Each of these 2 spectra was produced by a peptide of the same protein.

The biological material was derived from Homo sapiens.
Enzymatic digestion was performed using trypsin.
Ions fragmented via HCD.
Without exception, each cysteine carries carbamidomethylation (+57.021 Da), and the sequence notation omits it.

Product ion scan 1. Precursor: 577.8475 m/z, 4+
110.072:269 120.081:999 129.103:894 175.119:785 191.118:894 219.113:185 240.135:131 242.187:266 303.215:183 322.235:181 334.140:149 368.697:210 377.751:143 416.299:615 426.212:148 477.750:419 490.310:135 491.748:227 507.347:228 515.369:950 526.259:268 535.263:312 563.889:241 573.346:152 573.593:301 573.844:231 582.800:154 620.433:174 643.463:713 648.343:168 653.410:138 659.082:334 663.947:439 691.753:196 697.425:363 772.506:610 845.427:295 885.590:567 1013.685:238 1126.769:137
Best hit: AFDLRQNHSILKIEKVLKR (0.99)
Labelled peaks:
110.072 269 imm(H)
120.081 999 imm(F)
129.103 894 ?
175.119 785 y1+
191.118 894 a2+
219.113 185 b2+
240.135 131 ?
242.187 266 internal LK
303.215 183 y2+
322.235 181 y5++
334.140 149 b3+
368.697 210 ?
377.751 143 y6-H2O++
416.299 615 y3+
426.212 148 ?
477.750 419 ?
490.310 135 ?
491.748 227 b8++
507.347 228 y8++
515.369 950 y4+
526.259 268 b9-H2O++
535.263 312 b9++
563.889 241 y9++
573.346 152 p-H2O++++
573.593 301 p-NH3++++
573.844 231 p-NH3++++ iso1
582.800 154 b10-H2O++
620.433 174 y10++
643.463 713 y5+
648.343 168 b11++
653.410 138 ?
659.082 334 y16+++
663.947 439 y11++
691.753 196 ?
697.425 363 y17+++
772.506 610 y6+
845.427 295 b7+
885.590 567 y7+
1013.685 238 y8+
1126.769 137 y9+

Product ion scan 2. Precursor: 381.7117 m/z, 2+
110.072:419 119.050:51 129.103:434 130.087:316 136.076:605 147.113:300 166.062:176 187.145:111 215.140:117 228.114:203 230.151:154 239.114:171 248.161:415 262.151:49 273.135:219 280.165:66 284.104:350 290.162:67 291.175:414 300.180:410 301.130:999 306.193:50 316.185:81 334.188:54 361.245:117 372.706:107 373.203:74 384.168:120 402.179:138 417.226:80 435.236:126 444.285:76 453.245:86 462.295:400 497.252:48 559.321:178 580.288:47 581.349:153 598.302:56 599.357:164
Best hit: YHTLTK (0.99)
Labelled peaks:
110.072 419 imm(H)
119.050 51 ?
129.103 434 y1-H2O+
130.087 316 y1-NH3+
136.076 605 imm(Y)
147.113 300 y1+
166.062 176 ?
187.145 111 internal TL-CO
215.140 117 internal TL
228.114 203 ?
230.151 154 y2-H2O+
239.114 171 internal HT
248.161 415 y2+
262.151 49 ?
273.135 219 a2+
280.165 66 ?
284.104 350 ?
290.162 67 ?
291.175 414 y5-H2O++
300.180 410 y5++
301.130 999 b2+
306.193 50 ?
316.185 81 ?
334.188 54 ?
361.245 117 y3+
372.706 107 p-H2O++
373.203 74 ?
384.168 120 b3-H2O+
402.179 138 b3+
417.226 80 ?
435.236 126 ?
444.285 76 y4-H2O+
453.245 86 internal HTLT
462.295 400 y4+
497.252 48 b4-H2O+
559.321 178 ?
580.288 47 ?
581.349 153 ?
598.302 56 b5-H2O+
599.357 164 y5+

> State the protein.
BAG family molecular chaperone regulator 5 (BAG5, Q9UL15).

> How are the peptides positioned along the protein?
YHTLTK (150-155), AFDLRQNHSILKIEKVLKR (267-285).

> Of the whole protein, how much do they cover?
Out of 447 residues, 25; that is 6%.